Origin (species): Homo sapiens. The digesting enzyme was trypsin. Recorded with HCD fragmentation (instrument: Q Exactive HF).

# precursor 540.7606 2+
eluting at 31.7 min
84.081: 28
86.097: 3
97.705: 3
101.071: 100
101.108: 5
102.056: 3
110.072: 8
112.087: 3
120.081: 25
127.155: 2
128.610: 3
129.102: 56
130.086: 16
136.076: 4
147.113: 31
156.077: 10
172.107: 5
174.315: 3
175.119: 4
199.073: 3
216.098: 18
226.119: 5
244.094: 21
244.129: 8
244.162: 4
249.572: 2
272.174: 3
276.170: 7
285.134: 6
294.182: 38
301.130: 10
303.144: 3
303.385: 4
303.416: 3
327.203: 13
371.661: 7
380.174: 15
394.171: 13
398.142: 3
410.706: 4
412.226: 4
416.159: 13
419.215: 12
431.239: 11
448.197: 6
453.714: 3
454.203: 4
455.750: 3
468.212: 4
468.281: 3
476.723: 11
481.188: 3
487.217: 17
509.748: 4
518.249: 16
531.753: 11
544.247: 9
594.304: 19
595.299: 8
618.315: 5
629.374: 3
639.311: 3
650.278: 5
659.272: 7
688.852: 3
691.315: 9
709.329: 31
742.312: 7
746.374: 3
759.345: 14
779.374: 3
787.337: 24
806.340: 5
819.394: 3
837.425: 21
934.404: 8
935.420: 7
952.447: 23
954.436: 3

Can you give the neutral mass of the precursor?
With 1.00728 as the proton mass, (m/z − 1.00728) × 2 = 1079.507 Da.

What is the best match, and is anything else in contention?
(cam)-ADKDYHFK, 90%

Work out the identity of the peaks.
immonium K-NH3 84.081
a_1 101.071
immonium K 101.108
immonium H 110.072
immonium F 120.081
y_1-H2O 129.102
y_1-NH3 130.086
immonium Y 136.076
y_1 147.113
a_2 216.098
b_2 244.094
int DK 244.129
y_2-H2O 276.170
int HF 285.134
y_2 294.182
int YH 301.130
b_6^2+ 394.171
y_6-NH3^2+ 410.706
int DYH 416.159
y_6^2+ 419.215
y_3 431.239
int YHF 448.197
y_7-NH3^2+ 468.212
y_7^2+ 476.723
b_4 487.217
parent-H2O^2+ 531.753
int KDYH 544.247
y_4 594.304
b_5 650.278
y_5-H2O 691.315
y_5 709.329
a_6 759.345
b_6 787.337
y_6 837.425
b_7 934.404
y_7-NH3 935.420
y_7 952.447

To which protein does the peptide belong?
Nucleophosmin (NPM1, P06748), residues 25 to 32.

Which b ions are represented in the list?
b2, b4, b5, b6 and b7.

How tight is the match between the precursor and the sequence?
Referenced to the computed m/z of 540.7591, the error is +2.8 ppm.

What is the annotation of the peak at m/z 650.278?
Peak at m/z 650.278, assigned b_5: the first 5 residues (ADKDY), charge 1+.